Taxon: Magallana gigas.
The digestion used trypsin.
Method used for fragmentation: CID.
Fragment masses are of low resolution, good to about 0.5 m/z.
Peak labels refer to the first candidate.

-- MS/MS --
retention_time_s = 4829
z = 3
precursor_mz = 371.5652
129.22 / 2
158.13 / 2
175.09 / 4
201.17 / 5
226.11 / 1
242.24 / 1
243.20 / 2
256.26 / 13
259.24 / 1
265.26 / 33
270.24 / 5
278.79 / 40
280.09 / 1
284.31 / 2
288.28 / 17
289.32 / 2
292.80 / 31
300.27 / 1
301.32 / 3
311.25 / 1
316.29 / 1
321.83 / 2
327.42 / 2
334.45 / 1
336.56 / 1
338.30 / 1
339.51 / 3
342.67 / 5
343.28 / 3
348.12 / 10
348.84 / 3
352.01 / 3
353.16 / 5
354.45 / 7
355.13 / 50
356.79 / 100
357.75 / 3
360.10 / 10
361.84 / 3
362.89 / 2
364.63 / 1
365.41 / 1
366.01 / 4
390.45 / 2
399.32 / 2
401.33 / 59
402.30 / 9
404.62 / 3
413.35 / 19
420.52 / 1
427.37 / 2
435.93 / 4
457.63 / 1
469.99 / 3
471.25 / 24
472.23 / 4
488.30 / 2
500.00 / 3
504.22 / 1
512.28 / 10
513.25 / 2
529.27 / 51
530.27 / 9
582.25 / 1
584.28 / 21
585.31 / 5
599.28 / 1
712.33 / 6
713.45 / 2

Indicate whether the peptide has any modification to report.
No reportable modification.

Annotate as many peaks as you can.
y1	175.09
y3 2+	201.17
y4-H2O 2+	256.26
y4 2+	265.26
y2-H2O	270.24
y2	288.28
b5 2+	292.80
y5 2+	321.83
b6-NH3 2+ or b6-H2O 2+	348.12
b6 2+	356.79
y3	401.33
y3 13C	402.30
b7 2+	413.35
y7 2+	435.93
b8 2+	469.99
b4	471.25
b4 13C	472.23
y8 2+	500.00
y4-NH3	512.28
y4-NH3 13C	513.25
y4	529.27
y4 13C	530.27
b5	584.28
b5 13C	585.31
b6	712.33
b6 13C	713.45

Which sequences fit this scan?
- NKDLLQILR (prob. 99%)

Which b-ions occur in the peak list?
b4, b5, b6, b7 and b8.

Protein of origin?
Protein AAR2 homolog (CGI_10014040, K1Q669), residues 933 to 941 (not unique: other genes encoding it, 3).

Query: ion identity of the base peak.
Ion: b6 2+. m/z: 356.79. Corresponds to the first 6 residues (NKDLLQ), charge 2+.